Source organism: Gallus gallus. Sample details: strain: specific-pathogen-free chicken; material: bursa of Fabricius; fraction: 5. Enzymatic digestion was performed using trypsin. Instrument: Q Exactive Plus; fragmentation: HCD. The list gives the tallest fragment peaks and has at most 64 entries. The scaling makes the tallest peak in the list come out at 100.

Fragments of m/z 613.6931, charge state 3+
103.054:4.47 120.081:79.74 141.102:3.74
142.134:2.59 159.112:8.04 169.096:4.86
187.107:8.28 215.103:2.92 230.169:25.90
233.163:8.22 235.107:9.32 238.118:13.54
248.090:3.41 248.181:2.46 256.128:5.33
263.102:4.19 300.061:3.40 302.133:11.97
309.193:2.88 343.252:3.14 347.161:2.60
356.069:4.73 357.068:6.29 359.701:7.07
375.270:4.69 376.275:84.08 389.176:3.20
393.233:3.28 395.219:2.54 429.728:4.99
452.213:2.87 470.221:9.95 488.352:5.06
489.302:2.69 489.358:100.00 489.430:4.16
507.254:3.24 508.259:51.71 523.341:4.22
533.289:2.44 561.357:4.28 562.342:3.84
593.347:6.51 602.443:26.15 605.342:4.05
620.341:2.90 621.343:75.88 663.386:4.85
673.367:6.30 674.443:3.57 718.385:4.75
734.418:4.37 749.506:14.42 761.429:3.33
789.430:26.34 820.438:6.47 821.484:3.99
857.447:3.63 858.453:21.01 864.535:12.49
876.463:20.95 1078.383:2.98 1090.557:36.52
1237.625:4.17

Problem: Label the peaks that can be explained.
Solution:
* 120.081 = imm(F)
* 141.102 = int PA-28
* 159.112 = int SV-28
* 169.096 = int PA
* 187.107 = int SV
* 215.103 = int VD
* 230.169 = cleaved tag
* 235.107 = int DF-28
* 238.118 = int PAS-18
* 256.128 = int PAS
* 263.102 = int DF
* 302.133 = int SVD
* 376.275 = y1
* 393.233 = b1
* 470.221 = int PASVD
* 489.358 = y2
* 508.259 = b2
* 593.347 = a3
* 602.443 = y3
* 621.343 = b3
* 749.506 = y4
* 789.430 = b5
* 858.453 = b6-18
* 864.535 = y5
* 876.463 = b6
* 1090.557 = b8
* 1237.625 = b9

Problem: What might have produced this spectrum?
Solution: (tmt)-YDIPASVDFILK(tmt) 0.99

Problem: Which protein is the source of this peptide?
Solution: Lipase (LIPA, A0A8V0ZBM1), residues 147 to 158.